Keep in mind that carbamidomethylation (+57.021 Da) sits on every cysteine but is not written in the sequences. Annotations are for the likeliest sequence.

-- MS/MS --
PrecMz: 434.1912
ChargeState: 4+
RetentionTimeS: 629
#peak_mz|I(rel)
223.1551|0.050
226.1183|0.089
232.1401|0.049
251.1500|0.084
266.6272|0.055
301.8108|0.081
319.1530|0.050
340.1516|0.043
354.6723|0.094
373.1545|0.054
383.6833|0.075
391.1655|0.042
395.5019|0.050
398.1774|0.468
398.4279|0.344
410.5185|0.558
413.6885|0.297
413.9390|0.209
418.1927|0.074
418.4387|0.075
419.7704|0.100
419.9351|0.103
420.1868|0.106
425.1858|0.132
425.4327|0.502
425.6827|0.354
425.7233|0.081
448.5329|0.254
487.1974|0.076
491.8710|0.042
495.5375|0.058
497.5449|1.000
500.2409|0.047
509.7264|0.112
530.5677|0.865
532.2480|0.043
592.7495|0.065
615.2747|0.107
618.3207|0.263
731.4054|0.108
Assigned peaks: 232.1401 y2 +GR, 532.2480 y6, 266.6272 y6^2, 383.6833 y8^2 +PH, 301.8108 y9^3 +H, 509.7264 y10^2 +D, 340.1516 y10^3, 615.2747 y12^2 +PN, 410.5185 y12^3, 448.5329 y13^3 +N, 497.5449 y14^3 +M(ox), 530.5677 y15^3 +V, 398.1774 y15^4, 419.9351 y16^4 +S, 391.1655 b4, 226.1183 b3-H2O, 373.1545 b4-H2O, 487.1974 b5-H2O, 592.7495 b11-H2O^2, 418.1927 prec-CH4SO^4, 398.4279 y15^4 iso1, 420.1868 y16^4 iso1
What it could be: {"GSVM(ox)NPNDHPHGGGEGR": "confident"}
Modified residues: oxidation on M4
Mass error: +1.2 ppm
Backbone bonds with an ion: 10 of 16
From protein: Large ribosomal subunit protein uL2 (rplB, P60431)
Taxon: Staphylococcus aureus
Measured neutral mass: 1732.736 Da
Residues the ladder does not order: P6-N7, P10-H11, G12-E15, G16-R17

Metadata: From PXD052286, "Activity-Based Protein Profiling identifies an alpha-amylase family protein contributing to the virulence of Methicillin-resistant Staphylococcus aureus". Organism: Staphylococcus aureus. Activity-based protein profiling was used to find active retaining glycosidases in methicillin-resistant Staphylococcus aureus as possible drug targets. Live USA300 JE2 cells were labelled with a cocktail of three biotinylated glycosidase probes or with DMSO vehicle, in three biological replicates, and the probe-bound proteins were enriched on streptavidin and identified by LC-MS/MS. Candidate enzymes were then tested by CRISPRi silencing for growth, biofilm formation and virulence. Conditions of this sample: strain: USA300 JE2; material: cells; medium: tryptic soy agar with 100 mM MgCl2; time: 24 h growth; extract: streptavidin enrichment of probe-labelled proteins. The digesting enzyme was trypsin. Fragmentation by CID; spectra measured on LTQ Orbitrap.